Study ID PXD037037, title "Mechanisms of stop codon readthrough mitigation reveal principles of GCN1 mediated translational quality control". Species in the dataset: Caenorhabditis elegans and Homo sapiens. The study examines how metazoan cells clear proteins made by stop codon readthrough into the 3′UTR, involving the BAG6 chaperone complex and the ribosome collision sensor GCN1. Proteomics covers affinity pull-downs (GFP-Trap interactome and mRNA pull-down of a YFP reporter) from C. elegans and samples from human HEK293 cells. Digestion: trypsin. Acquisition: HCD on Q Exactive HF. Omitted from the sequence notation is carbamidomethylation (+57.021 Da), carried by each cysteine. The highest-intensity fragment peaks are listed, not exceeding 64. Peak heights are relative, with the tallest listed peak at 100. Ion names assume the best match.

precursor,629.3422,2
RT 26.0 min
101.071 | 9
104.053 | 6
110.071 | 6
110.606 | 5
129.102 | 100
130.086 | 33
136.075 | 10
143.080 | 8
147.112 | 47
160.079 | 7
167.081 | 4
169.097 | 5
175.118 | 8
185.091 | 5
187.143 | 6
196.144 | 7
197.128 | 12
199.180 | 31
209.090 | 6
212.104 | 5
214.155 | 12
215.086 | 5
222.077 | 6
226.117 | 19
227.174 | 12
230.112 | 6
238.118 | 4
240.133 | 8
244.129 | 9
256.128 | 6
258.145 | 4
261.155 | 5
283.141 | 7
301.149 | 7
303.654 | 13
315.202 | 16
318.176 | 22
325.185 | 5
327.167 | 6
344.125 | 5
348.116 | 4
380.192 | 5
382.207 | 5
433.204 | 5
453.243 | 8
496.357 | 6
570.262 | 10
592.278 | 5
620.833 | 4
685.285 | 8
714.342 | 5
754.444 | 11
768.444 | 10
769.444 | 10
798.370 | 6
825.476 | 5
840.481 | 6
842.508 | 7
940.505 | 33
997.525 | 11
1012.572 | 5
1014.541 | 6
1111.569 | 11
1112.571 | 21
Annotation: 147.112 (y1 +K), 261.155 (y2 +N), 318.176 (y3 +G), 433.204 (y4 +D), 227.174 (b2 +LI), 496.357 (b4 +IR), 754.444 (b6 +EE), 825.476 (b7 +A), 940.505 (b8 +D), 997.525 (b9 +G), 1111.569 (b10 +N), 129.102 (y1-H2O), 130.086 (y1-NH3), 244.129 (y2-NH3), 301.149 (y3-NH3), 199.180 (a2), 620.833 (parent-NH3^2+)
Proposed peptide: LIIREEADGNK
Confidence: high, 99%
Other contenders: -
Explained intensity: 50%
Cleavages seen: 7 of 10
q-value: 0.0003
Residues the ladder does not order: I3-R4